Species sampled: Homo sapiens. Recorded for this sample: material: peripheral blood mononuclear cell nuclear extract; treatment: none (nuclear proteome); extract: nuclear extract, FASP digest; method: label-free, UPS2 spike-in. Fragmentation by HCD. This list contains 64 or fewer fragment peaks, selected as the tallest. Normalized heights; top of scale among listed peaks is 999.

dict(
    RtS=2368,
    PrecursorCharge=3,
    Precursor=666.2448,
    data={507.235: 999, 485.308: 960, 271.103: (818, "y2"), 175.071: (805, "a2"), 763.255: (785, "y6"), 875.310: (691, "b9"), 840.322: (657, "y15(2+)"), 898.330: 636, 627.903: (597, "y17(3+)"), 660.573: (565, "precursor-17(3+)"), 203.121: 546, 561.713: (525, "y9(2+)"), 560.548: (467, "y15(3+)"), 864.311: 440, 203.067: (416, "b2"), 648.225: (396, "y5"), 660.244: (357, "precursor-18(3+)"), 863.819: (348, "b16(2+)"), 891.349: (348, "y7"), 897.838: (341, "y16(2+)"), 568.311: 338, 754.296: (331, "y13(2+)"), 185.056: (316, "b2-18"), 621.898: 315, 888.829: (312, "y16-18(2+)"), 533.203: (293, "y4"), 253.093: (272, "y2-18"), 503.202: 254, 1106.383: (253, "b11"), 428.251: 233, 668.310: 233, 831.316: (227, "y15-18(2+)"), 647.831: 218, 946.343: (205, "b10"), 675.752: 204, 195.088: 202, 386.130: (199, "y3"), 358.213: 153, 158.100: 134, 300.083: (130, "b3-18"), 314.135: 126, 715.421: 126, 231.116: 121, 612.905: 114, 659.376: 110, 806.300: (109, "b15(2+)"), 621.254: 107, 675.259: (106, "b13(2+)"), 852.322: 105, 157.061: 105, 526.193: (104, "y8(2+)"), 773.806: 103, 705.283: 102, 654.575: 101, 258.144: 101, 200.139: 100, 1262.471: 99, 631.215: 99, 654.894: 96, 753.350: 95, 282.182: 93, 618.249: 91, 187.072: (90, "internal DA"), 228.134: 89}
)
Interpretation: DSDGDGRGDAC(cam)KDDFDHD, almost certain
Modifications: carbamidomethylation on C11
Elemental formula: C76H109N25O37S
Precursor mass error: -0.6 ppm
Share of listed intensity explained: 58%
Backbone bonds with an ion: 12 of 17
Species: Homo sapiens
Neutral mass: 1995.713 Da
Order taken from the database: G4-D5, G6-D9, H17-D18